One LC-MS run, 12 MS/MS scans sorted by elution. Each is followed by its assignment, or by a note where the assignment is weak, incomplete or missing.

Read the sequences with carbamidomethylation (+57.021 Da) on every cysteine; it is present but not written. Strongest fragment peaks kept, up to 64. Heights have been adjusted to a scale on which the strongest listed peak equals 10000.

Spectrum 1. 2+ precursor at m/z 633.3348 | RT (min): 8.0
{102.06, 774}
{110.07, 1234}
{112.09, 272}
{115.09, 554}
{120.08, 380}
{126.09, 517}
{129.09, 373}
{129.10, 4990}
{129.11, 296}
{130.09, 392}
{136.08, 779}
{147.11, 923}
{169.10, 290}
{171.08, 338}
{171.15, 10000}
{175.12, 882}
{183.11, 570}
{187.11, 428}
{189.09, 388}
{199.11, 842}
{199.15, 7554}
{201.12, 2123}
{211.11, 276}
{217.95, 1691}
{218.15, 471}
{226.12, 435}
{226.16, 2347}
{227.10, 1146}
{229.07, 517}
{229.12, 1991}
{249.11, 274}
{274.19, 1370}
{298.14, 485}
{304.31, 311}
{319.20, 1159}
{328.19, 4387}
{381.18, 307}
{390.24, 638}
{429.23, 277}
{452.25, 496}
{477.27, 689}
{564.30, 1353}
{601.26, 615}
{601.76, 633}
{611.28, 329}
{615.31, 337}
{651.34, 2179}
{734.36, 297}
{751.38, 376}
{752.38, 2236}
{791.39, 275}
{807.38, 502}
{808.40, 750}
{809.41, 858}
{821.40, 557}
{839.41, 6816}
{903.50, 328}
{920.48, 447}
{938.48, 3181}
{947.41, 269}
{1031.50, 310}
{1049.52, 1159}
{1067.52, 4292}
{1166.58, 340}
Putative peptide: VVEVSTSSSATAK (0.99)
Error: +3.1 ppm
Matched intensity: 72%
Observed mass: 1264.655 Da
Annotation: immonium E 102.06; y1-H2O 129.10; y1-NH3 130.09; y1 147.11; internal VS-H2O 169.10; internal ST-H2O 171.08; a2 171.15; internal VS 187.11; internal ST 189.09; b2 199.15; y2-NH3 201.12; internal VE-H2O 211.11; y2 218.15; internal VE 229.12; y3 319.20; b3 328.19; y4 390.24; y5 477.27; y6 564.30; y7 651.34; y8-H2O 734.36; y8 752.38; y9-H2O 821.40; y9 839.41; y10 938.48; y11-H2O 1049.52; y11 1067.52

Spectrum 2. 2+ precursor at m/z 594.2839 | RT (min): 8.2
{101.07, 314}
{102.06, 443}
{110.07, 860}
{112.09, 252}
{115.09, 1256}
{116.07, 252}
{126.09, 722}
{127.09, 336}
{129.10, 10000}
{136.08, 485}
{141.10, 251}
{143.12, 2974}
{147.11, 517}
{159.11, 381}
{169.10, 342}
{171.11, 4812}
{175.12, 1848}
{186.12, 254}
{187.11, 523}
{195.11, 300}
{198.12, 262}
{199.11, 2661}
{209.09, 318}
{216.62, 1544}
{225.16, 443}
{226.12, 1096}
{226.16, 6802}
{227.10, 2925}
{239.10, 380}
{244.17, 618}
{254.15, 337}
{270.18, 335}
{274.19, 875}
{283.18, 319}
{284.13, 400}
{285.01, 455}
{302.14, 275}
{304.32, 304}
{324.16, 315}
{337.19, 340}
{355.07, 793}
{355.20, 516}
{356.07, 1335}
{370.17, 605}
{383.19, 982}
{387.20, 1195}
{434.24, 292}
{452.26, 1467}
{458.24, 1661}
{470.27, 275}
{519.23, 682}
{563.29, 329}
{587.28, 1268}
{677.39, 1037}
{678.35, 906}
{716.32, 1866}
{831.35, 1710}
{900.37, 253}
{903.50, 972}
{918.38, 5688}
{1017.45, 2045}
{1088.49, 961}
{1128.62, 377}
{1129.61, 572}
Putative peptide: VAVSDEEAPDR (0.99)
Error: +5.6 ppm
Matched intensity: 38%
Observed mass: 1186.553 Da
Annotation: immonium E 102.06; immonium R-NH3 112.09; a2 143.12; b2 171.11; y1 175.12; b3 270.18; internal APD 284.13; internal VSD 302.14; y3-NH3 370.17; y3 387.20; y4 458.24; y5 587.28; y6 716.32; y7 831.35; y8-H2O 900.37; y8 918.38; y9 1017.45; y10 1088.49

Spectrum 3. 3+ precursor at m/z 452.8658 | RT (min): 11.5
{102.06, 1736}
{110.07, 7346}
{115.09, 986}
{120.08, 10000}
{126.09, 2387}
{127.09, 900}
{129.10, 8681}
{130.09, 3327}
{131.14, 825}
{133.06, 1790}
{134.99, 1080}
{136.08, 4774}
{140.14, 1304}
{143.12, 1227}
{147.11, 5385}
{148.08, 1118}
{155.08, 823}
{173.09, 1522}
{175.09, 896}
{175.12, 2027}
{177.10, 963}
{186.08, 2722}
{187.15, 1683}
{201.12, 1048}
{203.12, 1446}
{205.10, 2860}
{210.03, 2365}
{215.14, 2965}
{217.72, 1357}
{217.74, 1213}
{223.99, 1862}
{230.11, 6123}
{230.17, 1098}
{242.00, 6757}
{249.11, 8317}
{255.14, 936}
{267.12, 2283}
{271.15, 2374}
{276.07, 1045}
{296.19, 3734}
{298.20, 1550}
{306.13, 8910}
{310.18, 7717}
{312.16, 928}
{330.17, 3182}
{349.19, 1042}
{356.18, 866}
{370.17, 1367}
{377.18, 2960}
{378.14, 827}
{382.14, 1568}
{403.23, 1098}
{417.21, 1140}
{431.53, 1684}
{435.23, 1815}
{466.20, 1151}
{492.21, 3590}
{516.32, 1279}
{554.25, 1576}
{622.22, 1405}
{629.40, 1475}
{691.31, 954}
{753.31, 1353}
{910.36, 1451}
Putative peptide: M[+15.9949]FLEEHEDYK (0.90)
Error: +3.8 ppm
Matched intensity: 36%
Observed mass: 1355.576 Da
Annotation: immonium E 102.06; immonium H 110.07; immonium F 120.08; y1-H2O 129.10; y1-NH3 130.09; immonium Y 136.08; y1 147.11; a2 267.12; y2 310.18; internal HED 382.14; p-CH4SO 3+ 431.53; y7-H2O 2+ 466.20; y4 554.25; y5 691.31

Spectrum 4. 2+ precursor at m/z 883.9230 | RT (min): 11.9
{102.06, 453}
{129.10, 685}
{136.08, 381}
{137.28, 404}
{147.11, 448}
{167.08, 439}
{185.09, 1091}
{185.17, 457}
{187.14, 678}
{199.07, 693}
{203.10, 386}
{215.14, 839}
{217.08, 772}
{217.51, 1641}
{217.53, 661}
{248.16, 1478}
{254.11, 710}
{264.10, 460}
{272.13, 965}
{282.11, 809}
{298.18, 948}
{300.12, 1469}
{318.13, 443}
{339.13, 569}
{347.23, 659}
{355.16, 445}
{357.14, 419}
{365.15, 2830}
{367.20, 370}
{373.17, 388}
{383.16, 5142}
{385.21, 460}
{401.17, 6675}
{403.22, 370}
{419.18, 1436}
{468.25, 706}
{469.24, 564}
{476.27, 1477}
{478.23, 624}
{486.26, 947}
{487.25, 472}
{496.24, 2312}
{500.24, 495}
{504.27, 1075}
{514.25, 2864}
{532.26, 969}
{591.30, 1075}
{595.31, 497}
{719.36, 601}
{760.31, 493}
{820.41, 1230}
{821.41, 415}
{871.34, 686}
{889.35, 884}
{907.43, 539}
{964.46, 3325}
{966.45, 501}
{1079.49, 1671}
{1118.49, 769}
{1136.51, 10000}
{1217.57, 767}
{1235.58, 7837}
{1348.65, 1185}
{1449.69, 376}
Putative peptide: ESTTIVGDGSTQDEVTK (0.99)
Error: +5.5 ppm
Matched intensity: 68%
Observed mass: 1765.831 Da
Annotation: a1 102.06; y1-H2O 129.10; y1 147.11; internal TT-H2O 185.09; internal TI-CO 187.14; b2-H2O 199.07; internal TT 203.10; internal TI 215.14; b2 217.08; y2 248.16; internal VGD 272.13; b3-H2O 300.12; b3 318.13; y3 347.23; internal IVGD 385.21; b4-H2O 401.17; internal STTI 403.22; b4 419.18; y4 476.27; a5 504.27; b5-H2O 514.25; b5 532.26; y5 591.30; y6 719.36; y7 820.41; y7 M+1 821.41; y8 907.43; y9 964.46; y10 1079.49; y11-H2O 1118.49; y11 1136.51; y12-H2O 1217.57; y12 1235.58; y13 1348.65

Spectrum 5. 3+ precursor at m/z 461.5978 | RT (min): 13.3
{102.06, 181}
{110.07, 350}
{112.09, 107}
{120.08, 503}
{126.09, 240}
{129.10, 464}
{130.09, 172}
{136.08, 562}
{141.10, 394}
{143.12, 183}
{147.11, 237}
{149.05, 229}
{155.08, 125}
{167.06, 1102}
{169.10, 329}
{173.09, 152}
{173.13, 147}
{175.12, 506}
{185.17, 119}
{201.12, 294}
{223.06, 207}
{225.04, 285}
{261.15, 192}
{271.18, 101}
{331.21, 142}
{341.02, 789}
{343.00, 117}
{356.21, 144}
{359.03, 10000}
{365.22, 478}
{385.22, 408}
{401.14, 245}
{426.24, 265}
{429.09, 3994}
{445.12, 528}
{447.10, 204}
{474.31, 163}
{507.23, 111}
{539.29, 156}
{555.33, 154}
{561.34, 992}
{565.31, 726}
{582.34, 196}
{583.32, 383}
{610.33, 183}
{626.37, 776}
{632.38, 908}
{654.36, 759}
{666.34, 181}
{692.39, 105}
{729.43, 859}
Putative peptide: RVEPTAPASSVLR (0.99)
Error: +2.8 ppm
Matched intensity: 27%
Observed mass: 1381.772 Da
Annotation: immonium E 102.06; immonium R-NH3 112.09; b2-NH3 2+ 120.08; y1 175.12; y2-NH3 271.18; y7-H2O 2+ 356.21; y7 2+ 365.22; b3 385.22; y4 474.31; b11-H2O 2+ 539.29; a5 555.33; y5 561.34; b5-H2O 565.31; b5 583.32; a6 626.37; y6 632.38; b6 654.36; y7 729.43

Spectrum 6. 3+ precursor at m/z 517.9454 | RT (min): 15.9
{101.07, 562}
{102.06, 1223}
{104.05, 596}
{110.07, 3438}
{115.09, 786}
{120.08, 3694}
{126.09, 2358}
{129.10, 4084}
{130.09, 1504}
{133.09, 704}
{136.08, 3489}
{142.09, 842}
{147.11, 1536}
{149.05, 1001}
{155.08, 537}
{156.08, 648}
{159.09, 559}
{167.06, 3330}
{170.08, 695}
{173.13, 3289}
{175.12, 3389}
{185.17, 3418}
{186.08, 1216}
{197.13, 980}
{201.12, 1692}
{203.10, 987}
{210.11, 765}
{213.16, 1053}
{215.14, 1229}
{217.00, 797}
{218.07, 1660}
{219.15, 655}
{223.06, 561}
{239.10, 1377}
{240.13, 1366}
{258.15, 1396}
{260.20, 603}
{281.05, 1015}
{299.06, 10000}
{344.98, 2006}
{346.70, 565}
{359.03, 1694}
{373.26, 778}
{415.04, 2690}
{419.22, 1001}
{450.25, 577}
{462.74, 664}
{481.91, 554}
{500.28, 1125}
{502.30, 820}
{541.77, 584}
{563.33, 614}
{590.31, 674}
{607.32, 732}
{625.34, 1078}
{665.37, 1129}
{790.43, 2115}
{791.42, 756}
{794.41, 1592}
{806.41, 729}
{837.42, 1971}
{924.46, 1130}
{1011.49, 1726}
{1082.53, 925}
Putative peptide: VLGSLASSPDHDVVR (0.99)
Error: +5.9 ppm
Matched intensity: 25%
Observed mass: 1550.814 Da
Annotation: immonium H 110.07; y1 175.12; a2 185.17; b2 213.16; internal LGS-H2O 240.13; internal LGS 258.15; y3 373.26; y7 2+ 419.22; y8 2+ 462.74; y10 2+ 541.77; y5 625.34; y7 837.42; y8 924.46; y9 1011.49; y10 1082.53

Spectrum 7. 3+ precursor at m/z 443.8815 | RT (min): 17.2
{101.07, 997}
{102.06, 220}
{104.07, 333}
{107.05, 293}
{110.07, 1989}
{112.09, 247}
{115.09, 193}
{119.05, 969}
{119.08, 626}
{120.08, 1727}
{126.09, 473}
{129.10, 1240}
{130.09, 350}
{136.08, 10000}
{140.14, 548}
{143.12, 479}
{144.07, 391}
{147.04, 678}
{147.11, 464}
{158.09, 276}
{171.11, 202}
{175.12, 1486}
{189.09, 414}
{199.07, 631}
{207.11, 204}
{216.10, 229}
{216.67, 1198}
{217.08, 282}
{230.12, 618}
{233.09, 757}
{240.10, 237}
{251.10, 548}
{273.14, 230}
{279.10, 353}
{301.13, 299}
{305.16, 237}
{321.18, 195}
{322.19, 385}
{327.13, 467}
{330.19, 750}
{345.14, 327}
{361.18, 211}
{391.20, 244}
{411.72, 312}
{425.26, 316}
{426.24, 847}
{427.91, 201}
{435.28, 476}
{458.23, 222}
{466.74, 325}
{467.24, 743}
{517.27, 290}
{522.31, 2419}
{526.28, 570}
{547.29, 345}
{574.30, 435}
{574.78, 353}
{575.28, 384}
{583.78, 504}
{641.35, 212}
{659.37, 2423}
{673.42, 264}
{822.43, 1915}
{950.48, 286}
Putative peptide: YDTQYHSLFR (0.99)
Error: +5.8 ppm
Matched intensity: 72%
Observed mass: 1328.623 Da
Annotation: immonium Q 101.07; immonium H 110.07; immonium R-NH3 112.09; immonium F 120.08; immonium Y 136.08; y1-NH3 158.09; y1 175.12; internal DT-CO 189.09; internal DT-H2O 199.07; internal DT 217.08; internal TQ 230.12; a2 251.10; internal YH-CO 273.14; b2 279.10; internal YH 301.13; y2-NH3 305.16; y5-H2O 2+ 321.18; y2 322.19; internal DTQ-H2O 327.13; y5 2+ 330.19; internal DTQ 345.14; y6 2+ 411.72; y3 435.28; y7-H2O 2+ 466.74; y7-NH3 2+ 467.24; y8-H2O 2+ 517.27; y4 522.31; y8 2+ 526.28; y9-H2O 2+ 574.78; y9-H2O 2+ M+1 575.28; y9 2+ 583.78; y5-H2O 641.35; y5 659.37; y6 822.43; y7 950.48

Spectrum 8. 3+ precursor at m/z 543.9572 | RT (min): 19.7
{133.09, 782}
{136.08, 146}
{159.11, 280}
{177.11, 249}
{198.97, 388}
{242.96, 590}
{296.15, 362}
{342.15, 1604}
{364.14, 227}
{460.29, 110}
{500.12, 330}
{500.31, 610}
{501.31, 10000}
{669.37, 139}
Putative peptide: SVPQSIWYGPDRPK (0.60); else other (0.40)
Observed mass: 1628.850 Da
Annotation: immonium Y 136.08; a2 159.11; y6 669.37

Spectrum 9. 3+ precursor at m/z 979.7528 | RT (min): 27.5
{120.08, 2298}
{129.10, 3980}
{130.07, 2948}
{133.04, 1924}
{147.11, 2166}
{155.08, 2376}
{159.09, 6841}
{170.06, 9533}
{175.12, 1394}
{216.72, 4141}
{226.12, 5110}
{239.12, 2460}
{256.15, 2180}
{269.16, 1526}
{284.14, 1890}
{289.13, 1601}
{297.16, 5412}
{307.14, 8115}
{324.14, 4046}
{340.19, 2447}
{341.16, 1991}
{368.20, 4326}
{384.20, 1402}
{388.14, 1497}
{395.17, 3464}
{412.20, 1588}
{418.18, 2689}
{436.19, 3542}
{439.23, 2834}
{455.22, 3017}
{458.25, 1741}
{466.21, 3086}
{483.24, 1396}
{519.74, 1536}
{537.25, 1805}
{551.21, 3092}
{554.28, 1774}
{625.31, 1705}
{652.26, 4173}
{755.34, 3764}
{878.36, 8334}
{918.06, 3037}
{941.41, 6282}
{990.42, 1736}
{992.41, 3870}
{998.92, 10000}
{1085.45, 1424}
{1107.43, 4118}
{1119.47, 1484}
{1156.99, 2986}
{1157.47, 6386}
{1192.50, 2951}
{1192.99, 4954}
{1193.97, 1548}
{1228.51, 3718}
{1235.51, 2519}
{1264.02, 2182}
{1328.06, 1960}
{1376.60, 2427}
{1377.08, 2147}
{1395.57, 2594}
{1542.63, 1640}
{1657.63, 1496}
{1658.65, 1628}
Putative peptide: WPGAAAAGSGDPLEDFCKDNPETDECK (0.99)
Error: +4.7 ppm
Matched intensity: 67%
Observed mass: 2936.237 Da
Annotation: immonium F 120.08; y1-H2O 129.10; immonium C(cam) 133.04; y1 147.11; internal PG 155.08; immonium W 159.09; internal PGA 226.12; a2 256.15; b2 284.14; y2-H2O 289.13; internal PGAA 297.16; y2 307.14; b3 341.16; internal PGAAA 368.20; a4 384.20; b4 412.20; y3-H2O 418.18; y3 436.19; internal PGAAAA 439.23; internal DPLE 455.22; b5 483.24; y4 551.21; b6 554.28; b7 625.31; y5 652.26; y7 878.36; b11 941.41; y16-NH3 2+ 990.42; y8 992.41; y16 2+ 998.92; y9 1107.43; y19-H2O 2+ 1119.47; y20 2+ 1156.99; y20 2+ M+1 1157.47; y21 2+ 1192.50; y21 2+ M+1 1192.99; y10 1235.51; y13 1657.63; y13 M+1 1658.65

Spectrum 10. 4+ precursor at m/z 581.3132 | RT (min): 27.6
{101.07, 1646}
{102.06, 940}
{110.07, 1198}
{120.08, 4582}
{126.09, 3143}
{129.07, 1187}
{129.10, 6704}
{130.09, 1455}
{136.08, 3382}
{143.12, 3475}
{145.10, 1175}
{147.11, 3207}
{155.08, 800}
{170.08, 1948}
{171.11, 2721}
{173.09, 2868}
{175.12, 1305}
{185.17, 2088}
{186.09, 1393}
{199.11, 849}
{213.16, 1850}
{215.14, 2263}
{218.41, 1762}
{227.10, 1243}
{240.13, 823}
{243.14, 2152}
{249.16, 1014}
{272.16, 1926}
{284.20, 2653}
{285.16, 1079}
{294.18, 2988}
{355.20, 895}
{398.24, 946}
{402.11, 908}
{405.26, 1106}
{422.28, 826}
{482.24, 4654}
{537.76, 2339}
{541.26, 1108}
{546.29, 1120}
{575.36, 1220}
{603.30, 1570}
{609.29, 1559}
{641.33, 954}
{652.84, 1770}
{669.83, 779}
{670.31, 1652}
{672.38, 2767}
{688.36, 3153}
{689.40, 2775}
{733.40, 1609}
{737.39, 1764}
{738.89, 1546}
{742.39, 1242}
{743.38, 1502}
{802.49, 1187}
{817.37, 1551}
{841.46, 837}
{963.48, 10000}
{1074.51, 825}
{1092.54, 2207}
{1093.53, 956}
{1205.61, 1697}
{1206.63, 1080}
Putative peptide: KYIK[+86.0004]NLTAVLEPEKADEFK (0.70); else K[+86.0004]YIKNLTAVLEPEKADEFK (0.30)
Observed mass: 2321.224 Da
Annotation for the leading candidate: immonium E 102.06; immonium F 120.08; y1-H2O 129.10; y1-NH3 130.09; immonium Y 136.08; internal AV-CO 143.12; internal TA-CO 145.10; y1 147.11; internal TA-H2O 155.08; internal AV 171.11; internal TA 173.09; internal VL-CO 185.17; internal EP-CO 199.11; internal VL 213.16; internal LT 215.14; internal EP 227.10; internal LE 243.14; internal TAV 272.16; internal AVL 284.20; y2 294.18; internal PEK 355.20; y8 2+ 482.24; y9-H2O 2+ 537.76; internal PEKAD 541.26; y10 2+ 603.30; y5 609.29; y11 2+ 652.84; internal PEKADE 670.31; y12 2+ 688.36; b5 733.40; y6 737.39; y13 2+ 738.89; y8 963.48; y9-H2O 1074.51; y10 1205.61; y10 M+1 1206.63

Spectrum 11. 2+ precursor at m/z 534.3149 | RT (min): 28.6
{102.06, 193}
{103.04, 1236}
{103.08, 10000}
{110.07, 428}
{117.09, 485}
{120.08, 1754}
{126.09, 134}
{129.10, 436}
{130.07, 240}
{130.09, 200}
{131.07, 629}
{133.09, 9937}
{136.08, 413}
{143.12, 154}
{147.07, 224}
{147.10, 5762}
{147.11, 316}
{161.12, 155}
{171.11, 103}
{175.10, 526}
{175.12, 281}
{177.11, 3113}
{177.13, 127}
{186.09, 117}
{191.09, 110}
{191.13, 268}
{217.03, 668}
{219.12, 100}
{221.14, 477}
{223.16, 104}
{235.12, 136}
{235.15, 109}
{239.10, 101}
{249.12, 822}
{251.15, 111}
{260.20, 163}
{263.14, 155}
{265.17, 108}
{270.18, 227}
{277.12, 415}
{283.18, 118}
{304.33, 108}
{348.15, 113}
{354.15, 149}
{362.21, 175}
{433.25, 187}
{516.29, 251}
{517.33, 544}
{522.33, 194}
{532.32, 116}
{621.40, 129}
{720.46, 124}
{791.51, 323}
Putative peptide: FEAVVYVLK (0.90)
Error: +8.4 ppm
Matched intensity: 13%
Observed mass: 1066.615 Da
Annotation: immonium E 102.06; immonium F 120.08; y1-H2O 129.10; y1-NH3 130.09; immonium Y 136.08; y1 147.11; a2 249.12; y2 260.20; b2 277.12; b3 348.15; y4 522.33; y5 621.40; y6 720.46; y7 791.51

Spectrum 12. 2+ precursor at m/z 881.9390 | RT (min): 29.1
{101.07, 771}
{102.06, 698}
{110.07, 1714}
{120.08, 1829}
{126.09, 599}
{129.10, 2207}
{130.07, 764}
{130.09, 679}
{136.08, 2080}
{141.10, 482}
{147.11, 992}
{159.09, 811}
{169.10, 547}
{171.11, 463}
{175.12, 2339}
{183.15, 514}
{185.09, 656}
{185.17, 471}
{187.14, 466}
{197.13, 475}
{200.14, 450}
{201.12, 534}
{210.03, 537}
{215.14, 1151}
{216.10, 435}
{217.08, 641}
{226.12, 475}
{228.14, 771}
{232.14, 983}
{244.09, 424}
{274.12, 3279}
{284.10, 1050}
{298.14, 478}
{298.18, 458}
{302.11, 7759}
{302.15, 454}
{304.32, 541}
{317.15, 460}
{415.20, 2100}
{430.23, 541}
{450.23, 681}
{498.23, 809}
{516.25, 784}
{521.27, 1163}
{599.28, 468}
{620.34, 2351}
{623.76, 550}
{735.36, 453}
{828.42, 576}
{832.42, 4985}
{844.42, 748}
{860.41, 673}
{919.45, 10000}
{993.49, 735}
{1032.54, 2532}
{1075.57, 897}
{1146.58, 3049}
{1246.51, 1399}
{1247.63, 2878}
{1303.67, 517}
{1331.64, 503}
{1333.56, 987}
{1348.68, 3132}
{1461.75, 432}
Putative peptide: DWLTTNISPDVASSTR (0.99)
Error: +5.7 ppm
Matched intensity: 70%
Observed mass: 1761.863 Da
Annotation: immonium W 159.09; internal VA 171.11; y1 175.12; internal SP 185.09; internal LT-CO 187.14; internal LT-H2O 197.13; internal NI-CO 200.14; internal IS 201.12; internal LT 215.14; internal TN 216.10; internal NI 228.14; a2 274.12; b2-H2O 284.10; internal ISP 298.18; b2 302.11; internal TTN 317.15; b3 415.20; internal LTTN 430.23; y4 450.23; b4-H2O 498.23; b4 516.25; y5 521.27; b5-H2O 599.28; y6 620.34; y8 832.42; b7 844.42; y9 919.45; y10 1032.54; y11 1146.58; y12 1247.63; y13-NH3 1331.64; y13 1348.68; y14 1461.75

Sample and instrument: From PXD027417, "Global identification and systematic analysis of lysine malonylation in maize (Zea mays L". The sample originates from Zea mays. Peptides were generated by digestion with trypsin. Acquisition: HCD on Q Exactive Plus.